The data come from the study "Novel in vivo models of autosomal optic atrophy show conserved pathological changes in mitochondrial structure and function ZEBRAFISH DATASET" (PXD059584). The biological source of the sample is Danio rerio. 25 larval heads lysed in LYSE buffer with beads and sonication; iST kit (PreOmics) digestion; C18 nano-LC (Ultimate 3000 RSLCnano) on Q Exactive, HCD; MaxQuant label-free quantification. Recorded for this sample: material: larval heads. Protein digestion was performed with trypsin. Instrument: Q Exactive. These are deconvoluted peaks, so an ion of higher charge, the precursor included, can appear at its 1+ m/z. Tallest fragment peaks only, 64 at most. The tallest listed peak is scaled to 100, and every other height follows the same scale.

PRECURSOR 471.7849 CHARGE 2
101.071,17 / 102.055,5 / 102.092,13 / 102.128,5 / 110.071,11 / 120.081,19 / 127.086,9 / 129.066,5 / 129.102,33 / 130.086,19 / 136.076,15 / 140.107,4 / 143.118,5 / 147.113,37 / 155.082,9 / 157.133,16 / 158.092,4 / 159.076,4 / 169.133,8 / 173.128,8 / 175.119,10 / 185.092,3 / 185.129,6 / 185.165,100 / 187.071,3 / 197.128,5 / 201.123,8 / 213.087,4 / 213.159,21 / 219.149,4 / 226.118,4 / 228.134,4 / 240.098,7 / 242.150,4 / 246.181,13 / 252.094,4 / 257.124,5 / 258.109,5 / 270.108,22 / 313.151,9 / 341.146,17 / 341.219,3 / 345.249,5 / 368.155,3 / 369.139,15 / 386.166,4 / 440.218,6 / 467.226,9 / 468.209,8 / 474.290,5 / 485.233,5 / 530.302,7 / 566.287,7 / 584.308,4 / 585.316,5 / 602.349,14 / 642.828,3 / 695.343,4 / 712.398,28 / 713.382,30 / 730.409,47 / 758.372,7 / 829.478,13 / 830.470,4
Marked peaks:
imm(Q) 101.071
imm(E) 102.055
y_1-H2O 129.102
y_1-NH3 130.086
y_1 147.113
a_2 185.165
b_2 213.159
internal VQ 228.134
internal QE-H2O 240.098
y_2 246.181
internal QQ 257.124
internal QE 258.109
b_3 341.219
y_3 345.249
internal QQE-H2O 368.155
internal QQE 386.166
y_4 474.290
internal VQQE 485.233
y_5 602.349
y_6-H2O 712.398
y_6-NH3 713.382
y_6 730.409
y_7 829.478
Interpretation: LVQQEVVK (confidence 0.99)
Modifications: none; Theoretical neutral mass: 941.5546 Da; Protein: Periplakin isoform X1 (ppl, A0AC58IPA3); Protein's organism: Danio rerio